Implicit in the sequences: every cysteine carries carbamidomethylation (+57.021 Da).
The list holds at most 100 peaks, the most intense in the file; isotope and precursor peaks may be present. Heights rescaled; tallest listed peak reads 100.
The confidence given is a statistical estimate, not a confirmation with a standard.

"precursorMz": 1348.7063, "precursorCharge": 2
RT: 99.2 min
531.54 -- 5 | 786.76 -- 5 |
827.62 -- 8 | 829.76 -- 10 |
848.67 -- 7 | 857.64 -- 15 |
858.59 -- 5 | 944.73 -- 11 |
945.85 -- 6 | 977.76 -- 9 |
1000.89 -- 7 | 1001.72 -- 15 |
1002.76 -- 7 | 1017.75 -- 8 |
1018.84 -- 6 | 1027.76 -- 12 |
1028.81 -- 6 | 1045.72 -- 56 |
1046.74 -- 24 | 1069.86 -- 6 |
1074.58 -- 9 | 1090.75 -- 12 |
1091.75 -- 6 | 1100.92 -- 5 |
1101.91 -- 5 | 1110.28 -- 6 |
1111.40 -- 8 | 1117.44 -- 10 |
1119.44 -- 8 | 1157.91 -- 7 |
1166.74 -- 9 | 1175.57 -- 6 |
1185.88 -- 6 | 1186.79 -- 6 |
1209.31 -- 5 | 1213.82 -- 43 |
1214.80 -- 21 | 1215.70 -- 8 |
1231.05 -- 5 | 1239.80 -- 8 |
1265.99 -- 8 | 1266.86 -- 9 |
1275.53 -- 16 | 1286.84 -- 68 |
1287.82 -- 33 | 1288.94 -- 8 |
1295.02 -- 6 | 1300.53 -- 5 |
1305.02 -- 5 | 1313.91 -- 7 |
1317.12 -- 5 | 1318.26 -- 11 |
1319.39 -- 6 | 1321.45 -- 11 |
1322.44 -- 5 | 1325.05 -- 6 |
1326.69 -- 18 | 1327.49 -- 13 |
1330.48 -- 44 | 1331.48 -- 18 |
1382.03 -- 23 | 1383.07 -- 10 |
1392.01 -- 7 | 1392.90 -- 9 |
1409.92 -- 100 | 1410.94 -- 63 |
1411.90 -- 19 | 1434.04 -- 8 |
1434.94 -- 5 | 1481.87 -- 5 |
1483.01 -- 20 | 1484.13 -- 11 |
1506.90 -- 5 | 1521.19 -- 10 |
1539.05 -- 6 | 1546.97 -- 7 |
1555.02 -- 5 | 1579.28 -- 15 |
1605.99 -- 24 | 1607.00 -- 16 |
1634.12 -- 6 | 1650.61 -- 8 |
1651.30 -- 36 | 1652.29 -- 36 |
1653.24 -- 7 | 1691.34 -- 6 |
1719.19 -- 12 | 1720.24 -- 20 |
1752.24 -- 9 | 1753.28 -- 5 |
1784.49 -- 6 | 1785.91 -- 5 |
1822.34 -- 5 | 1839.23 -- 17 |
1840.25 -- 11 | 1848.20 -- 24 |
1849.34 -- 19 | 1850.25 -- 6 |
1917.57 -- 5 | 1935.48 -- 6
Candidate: RPSTSQTVSTPAPVPVIESTEAIEAK isolated at M+1
Confidence: favoured
Measured neutral mass: 2695.398 Da (M+1 peak)
Assignments: y5 (531.54), y8 (848.67), b8 (857.64), b8 iso1 (858.59), b9 (944.73), b9 iso1 (945.85), y9 (977.76), a10 (1017.75), b10-H2O (1027.76), b10 (1045.72), b10 iso1 (1046.74), y10 (1090.75), y10 iso1 (1091.75), a12 (1185.88), b12 (1213.82), b12 iso1 (1214.80), b25(2+) (1275.53), y12 (1286.84), y12 iso1 (1287.82), b14-H2O (1392.01), b14-NH3 (1392.90), b14 (1409.92), b14 iso1 (1410.94), y14 (1483.01), y14 iso1 (1484.13), b15 (1506.90), b16 (1605.99), b16 iso1 (1607.00), y16-NH3 (1634.12), y16 (1651.30), y16 iso1 (1652.29), b17 (1719.19), y17 (1752.24), y17 iso1 (1753.28), y18 (1839.23), y18 iso1 (1840.25), b18 (1848.20), b18 iso1 (1849.34)

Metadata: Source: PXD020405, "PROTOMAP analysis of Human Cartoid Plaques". This sample is of Homo sapiens origin. Conditions of this sample: material: carotid atherosclerotic plaque tissue; clinical group: carotid atherosclerosis; method: SDS-PAGE in-gel tryptic digest, label-free LC-MS/MS; fraction: gel band 2. enzyme=trypsin. The spectra were recorded with CID fragmentation. Fragments were measured at unit resolution, so match them within 0.5 m/z.